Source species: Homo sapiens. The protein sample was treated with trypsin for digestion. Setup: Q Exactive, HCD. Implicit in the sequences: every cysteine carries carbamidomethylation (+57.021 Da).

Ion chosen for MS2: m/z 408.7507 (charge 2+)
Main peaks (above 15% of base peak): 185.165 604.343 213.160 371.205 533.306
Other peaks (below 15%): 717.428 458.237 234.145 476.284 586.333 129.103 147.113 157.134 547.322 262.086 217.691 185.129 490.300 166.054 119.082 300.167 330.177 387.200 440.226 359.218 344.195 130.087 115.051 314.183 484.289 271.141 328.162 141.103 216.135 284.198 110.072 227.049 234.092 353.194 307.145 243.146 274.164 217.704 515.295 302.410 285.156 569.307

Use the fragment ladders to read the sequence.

Precursor record: m/z 408.7507 | charge 2+ | neutral mass 815.487 Da.

y fragments, read from the C-terminus, starting with one water and one proton (19.018):
y1 147.113: +128.095 = K
y2 234.145: +87.032 = S
y? 476.284: +242.139 = a gap that could be E + L/I, or K + N
y? 533.306: +57.022 = G
y? 604.343: +71.037 = A
y? 717.428: +113.085 = L/I
Delta mass, final y ion to intact peptide (MH+): 99.07 = V

Stepping through the b ions from the N-terminus, beginning from a proton (1.007):
b2 213.160: +212.153 = a gap that could be L/I + V
b3 284.198: +71.038 = A

Result: VLAG{242.139}SK, incomplete where a mass is shown. L = Leu or Ile.

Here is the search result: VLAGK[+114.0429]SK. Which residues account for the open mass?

K[+114.0429] weighs 242.138, for the gap of 242.139.
Its calculated mass is 815.487 Da, and the precursor gives 815.487.

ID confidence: firm
Matched peaks: 129.103 [y1-H2O]; 130.087 [y1-NH3]; 147.113 [y1]; 157.134 [int. LA-CO]; 185.129 [int. LA]; 185.165 [a2]; 213.160 [b2]; 216.135 [y2-H2O]; 234.145 [y2]; 284.198 [b3]; 300.167 [int. GK[+114.0429]]; 330.177 [int. K[+114.0429]S]; 359.218 [y6 2+]; 371.205 [int. AGK[+114.0429]]; 387.200 [int. GK[+114.0429]S]; 458.237 [int. AGK[+114.0429]S]; 476.284 [y3]; 484.289 [int. LAGK[+114.0429]]; 515.295 [y4-H2O]; 533.306 [y4]; 586.333 [y5-H2O]; 604.343 [y5]; 717.428 [y6]